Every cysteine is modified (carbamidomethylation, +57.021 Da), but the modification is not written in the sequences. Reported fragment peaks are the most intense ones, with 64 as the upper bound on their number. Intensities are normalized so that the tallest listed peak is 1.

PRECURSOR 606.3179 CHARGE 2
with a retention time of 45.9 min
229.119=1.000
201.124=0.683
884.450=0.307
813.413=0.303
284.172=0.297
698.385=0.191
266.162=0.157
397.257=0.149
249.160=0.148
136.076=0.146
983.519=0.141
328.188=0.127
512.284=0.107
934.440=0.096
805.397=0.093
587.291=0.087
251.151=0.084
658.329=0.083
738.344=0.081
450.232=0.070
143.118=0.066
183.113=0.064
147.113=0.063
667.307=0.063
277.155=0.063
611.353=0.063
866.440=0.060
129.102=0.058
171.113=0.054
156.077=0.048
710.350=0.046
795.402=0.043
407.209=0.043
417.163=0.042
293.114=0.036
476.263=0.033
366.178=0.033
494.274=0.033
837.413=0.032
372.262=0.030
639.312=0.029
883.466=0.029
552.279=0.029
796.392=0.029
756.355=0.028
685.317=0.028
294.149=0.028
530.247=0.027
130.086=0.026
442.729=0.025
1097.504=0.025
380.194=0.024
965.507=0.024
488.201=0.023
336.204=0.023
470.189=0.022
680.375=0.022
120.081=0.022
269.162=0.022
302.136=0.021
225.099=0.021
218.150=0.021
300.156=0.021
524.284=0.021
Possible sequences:
- VEVAN[Deamidated]SVDLHK (99%)
Matched intensity: 72% | Bond coverage: 9 of 10 | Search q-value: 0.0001 | Protein: Leucine-rich repeat domain-containing protein (HMPREF0397_0753, D5RC18) | Location: 175-185 | Observed mass: 1210.621 Da | Stretches of unproven order: V1-E2
Ions assigned:
147.113,y1
284.172,y2
397.257,y3
512.284,y4
611.353,y5
698.385,y6
813.413,y7
407.209,y7++
884.450,y8
442.729,y8++
983.519,y9
229.119,b2
328.188,b3
129.102,y1-H2O
130.086,y1-NH3
266.162,y2-H2O
494.274,y4-H2O
680.375,y6-H2O
795.402,y7-H2O
796.392,y7-NH3
866.440,y8-H2O
965.507,y9-H2O
201.124,a2
143.118,VA-CO internal
171.113,VA internal
251.151,LH internal
300.156,EVA internal
302.136,N[Deamidated]SV internal
366.178,DLH internal
417.163,N[Deamidated]SVD internal

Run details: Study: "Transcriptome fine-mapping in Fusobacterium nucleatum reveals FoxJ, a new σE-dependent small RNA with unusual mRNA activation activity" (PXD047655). The sample was taken from Fusobacterium nucleatum subsp. nucleatum ATCC 23726. Sample conditions: strain: ATCC 23726; material: cells; genome: NZ_CP028109.1. Digestion was done with trypsin. Fragmentation was carried out by HCD, with Orbitrap Fusion as the instrument.